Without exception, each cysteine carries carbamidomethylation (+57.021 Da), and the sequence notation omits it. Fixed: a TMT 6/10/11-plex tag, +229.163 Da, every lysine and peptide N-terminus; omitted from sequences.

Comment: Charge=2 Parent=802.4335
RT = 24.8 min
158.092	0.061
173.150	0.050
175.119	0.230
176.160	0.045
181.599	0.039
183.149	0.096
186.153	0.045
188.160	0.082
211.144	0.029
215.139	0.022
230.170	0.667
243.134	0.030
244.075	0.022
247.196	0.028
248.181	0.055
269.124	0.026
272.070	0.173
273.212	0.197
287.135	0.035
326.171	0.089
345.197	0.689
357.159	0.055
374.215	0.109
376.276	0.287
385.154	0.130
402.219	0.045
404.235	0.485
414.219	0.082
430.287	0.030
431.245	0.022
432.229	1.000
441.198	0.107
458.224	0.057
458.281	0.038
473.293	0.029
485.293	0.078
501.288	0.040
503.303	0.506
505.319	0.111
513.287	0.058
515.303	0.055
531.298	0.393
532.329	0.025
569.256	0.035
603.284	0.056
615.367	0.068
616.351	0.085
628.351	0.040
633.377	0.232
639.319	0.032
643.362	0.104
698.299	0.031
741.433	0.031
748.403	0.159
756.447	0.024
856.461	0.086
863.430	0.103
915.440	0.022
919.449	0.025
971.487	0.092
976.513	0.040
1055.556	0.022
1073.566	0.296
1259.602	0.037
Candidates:
1. DSVPLDDQEK, secure
Theoretical neutral mass: 1602.8507 Da
Mass error: +1.1 ppm
Intensity explained: 73%
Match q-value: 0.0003
Protein: GPI-anchor transamidase component PIGS (Pigs, Q5XI31)
Position in protein: 72-81
Order not fixed by the main ion series: none
Matched peaks: int(PL-CO) at 183.149, int(PL) at 211.144, tag ion at 230.170, int(PLD) at 326.171, b1 at 345.197, y1 at 376.276, a2 at 404.235, b2-H2O at 414.219, b2 at 432.229, int(PLDD) at 441.198, a3 at 503.303, y2 at 505.319, b3-H2O at 513.287, b3 at 531.298, int(PLDDQ) at 569.256, y3-H2O at 615.367, y3-NH3 at 616.351, b4 at 628.351, y3 at 633.377, int(PLDDQE) at 698.299, b5 at 741.433, y4 at 748.403, b6 at 856.461, y5 at 863.430, b7 at 971.487, y6 at 976.513, y7-H2O at 1055.556, y7 at 1073.566
Probable second peptide in the scan: DLGQIEDNDQAR/2 at m/z 801.90, with y1 at 175.119, y3 at 374.215, b2 at 458.281, b3 at 515.303, y5 at 603.284, b4 at 643.362, b5 at 756.447

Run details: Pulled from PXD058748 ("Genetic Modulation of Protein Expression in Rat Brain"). The origin of the sample is Rattus norvegicus. Recorded for this sample: material: whole brain. Digestion protease: trypsin. MS2 spectra: HCD, acquired on Orbitrap Fusion.